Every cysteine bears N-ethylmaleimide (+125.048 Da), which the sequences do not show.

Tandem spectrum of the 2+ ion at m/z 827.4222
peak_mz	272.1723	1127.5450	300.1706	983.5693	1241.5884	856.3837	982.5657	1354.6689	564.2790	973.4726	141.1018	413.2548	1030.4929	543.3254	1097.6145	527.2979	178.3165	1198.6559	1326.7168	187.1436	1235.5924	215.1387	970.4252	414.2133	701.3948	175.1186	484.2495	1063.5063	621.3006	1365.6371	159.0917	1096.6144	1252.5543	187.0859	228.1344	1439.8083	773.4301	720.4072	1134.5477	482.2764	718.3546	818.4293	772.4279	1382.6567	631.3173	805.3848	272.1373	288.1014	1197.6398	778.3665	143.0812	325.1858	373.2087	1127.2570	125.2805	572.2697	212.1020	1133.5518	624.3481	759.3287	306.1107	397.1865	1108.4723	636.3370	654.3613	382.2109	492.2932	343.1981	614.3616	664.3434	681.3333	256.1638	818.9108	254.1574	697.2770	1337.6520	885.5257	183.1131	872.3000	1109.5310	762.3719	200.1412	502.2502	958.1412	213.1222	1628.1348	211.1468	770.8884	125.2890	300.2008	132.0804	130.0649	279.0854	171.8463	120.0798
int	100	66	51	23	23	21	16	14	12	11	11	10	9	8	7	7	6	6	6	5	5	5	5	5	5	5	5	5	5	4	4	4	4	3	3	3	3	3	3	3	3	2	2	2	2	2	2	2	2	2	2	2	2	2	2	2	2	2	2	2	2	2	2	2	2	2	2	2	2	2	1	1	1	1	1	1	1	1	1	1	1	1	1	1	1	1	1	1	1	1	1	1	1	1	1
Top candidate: IWINPGPASSFPDPR [99%]
Modified residues: none; Chemical formula: C77H112N20O21; Monoisotopic mass: 1652.8311 Da; Error: -0.8 ppm; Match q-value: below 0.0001; Observed mass: 1652.830 Da
Fragment matches:
120.0798 imm. F
159.0917 imm. W
175.1186 y(1)
200.1412 internal-IN-CO
212.1020 internal-NP
228.1344 internal-IN
272.1723 y(2)
300.1706 b(2)
325.1858 internal-INP
382.2109 internal-INPG
413.2548 b(3)
414.2133 internal-WIN
484.2495 y(4)
527.2979 b(4)
564.2790 y(11)^2+
621.3006 y(12)^2+
624.3481 b(5)
631.3173 y(5)
664.3434 b(6)-NH3
718.3546 y(6)
762.3719 y(14)-NH3^2+
770.8884 y(14)^2+
805.3848 y(7)
818.4293 prec-H2O^2+
818.9108 prec-NH3^2+
973.4726 y(9)
1030.4929 y(10)
1109.5310 y(11)-H2O
1127.5450 y(11)
1241.5884 y(12)
1337.6520 y(13)-NH3
1354.6689 y(13)
1365.6371 b(13)-NH3
1382.6567 b(13)

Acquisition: Species in the dataset: Yarrowia lipolytica and Rhodotorula toruloides. Sample conditions: strain: IFO0880; material: cells; method: label-free data-dependent acquisition, Orbitrap Fusion Lumos. Cleavage enzyme: trypsin. Fragmentation used: HCD.